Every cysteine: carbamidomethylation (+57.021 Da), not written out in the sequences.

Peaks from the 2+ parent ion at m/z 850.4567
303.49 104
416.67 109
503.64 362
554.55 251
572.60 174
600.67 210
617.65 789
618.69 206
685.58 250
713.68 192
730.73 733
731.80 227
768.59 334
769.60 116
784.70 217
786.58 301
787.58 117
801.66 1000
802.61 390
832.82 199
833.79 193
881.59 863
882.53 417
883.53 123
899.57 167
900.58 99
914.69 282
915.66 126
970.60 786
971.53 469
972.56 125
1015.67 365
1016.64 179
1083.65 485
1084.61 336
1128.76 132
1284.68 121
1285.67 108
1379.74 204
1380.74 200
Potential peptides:
  [Gln->pyro-Glu]-QLESMLTLALNSLQR, probability 0.99
Mods: cyclisation to pyroglutamate on the N-terminus
Elemental formula: C73H126N20O24S
Share of listed intensity explained: 89%
Bonds covered: 9 of 14
Protein: Flagellar associated protein (CHLRE_16g668150v5, A0A2K3CUF3)
Taxon: Chlamydomonas reinhardtii
Observed mass: 1698.899 Da
Peak assignments: 801.66 y7 | 881.59 b8-18 | 617.65 y5 | 970.60 b9 | 730.73 y6 | 1083.65 b10 | 971.53 b9 13C | 882.53 b8-18 13C | 802.61 y7 13C | 1015.67 y9 | 503.64 y4 | 1084.61 b10 13C | 768.59 b7-18 | 786.58 b7 | 914.69 y8 | 554.55 b5-18 | 685.58 b6 | 731.80 y6 13C | 784.70 y7-17 | 618.69 y5 13C | 713.68 y6-17 | 1016.64 y9 13C | 572.60 b5 | 899.57 b8 | 1128.76 y10 | 915.66 y8 13C | 1284.68 b12 | 787.58 b7 13C | 416.67 y3 | 1285.67 b12 13C | 303.49 y2 | 900.58 b8 13C

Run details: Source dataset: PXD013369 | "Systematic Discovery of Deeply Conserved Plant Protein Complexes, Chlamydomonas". The biological material was derived from Chlamydomonas reinhardtii. The sample: run type: fraction series; material: whole cells; fraction: 50. Protease used: trypsin. Fragmented using CID. MS2 resolution: low (0.5 m/z tolerance).